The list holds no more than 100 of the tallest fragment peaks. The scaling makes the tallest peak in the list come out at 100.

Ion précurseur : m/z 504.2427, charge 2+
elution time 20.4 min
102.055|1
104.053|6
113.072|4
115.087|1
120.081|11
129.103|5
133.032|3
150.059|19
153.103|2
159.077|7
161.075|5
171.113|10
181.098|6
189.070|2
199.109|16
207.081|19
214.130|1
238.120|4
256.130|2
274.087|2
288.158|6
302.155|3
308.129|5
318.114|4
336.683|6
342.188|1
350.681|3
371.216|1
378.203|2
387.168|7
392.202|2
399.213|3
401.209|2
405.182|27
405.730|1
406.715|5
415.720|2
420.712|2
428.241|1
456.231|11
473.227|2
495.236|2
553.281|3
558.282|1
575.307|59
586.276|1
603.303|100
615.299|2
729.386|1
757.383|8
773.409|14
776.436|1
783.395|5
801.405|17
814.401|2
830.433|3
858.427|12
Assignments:
m/z 150.06: y1
m/z 207.08: y2
m/z 308.13: y3
m/z 405.18: y4
m/z 214.13: b2
m/z 399.21: b5
m/z 456.23: b6
m/z 603.30: b7
m/z 302.16: b7++
m/z 350.68: b8++
m/z 801.41: b9
m/z 401.21: b9++
m/z 858.43: b10
m/z 189.07: y2-H2O
m/z 387.17: y4-H2O
m/z 586.28: b7-NH3
m/z 783.40: b9-H2O
m/z 392.20: b9-H2O++
m/z 420.71: b10-H2O++
m/z 371.22: a5
m/z 428.24: a6
m/z 575.31: a7
m/z 773.41: a9
m/z 830.43: a10
m/z 495.24: prec-H2O++
m/z 159.08: TG internal
m/z 171.11: PT-CO internal
m/z 181.10: PT-H2O internal
m/z 199.11: PT internal
m/z 238.12: PTG-H2O internal
m/z 256.13: PTG internal
m/z 342.19: RGGA internal
m/z 104.05: imm. M
m/z 120.08: imm. F
Assignment: GRGGAGFPTGM
ID confidence: high, 99%
Modifications: none
Mass error: +5.4 ppm
Backbone bonds with an ion: 7 of 10
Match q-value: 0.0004
Precursor neutral mass: 1006.471 Da
Order taken from the database: G1-R2, G3-A5

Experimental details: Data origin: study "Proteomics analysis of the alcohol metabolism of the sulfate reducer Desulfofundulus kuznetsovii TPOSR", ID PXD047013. The sample was taken from Desulfofundulus sp. TPOSR. Sample details: strain: TPOSR (DSM 110707); genome: GCF_011393055.1; material: cells; treatment: methanol (20 mM) as electron donor; time: mid-exponential phase. The digest was prepared with trypsin. The fragmentation method was HCD, and the measurements were made on Orbitrap Exploris 480.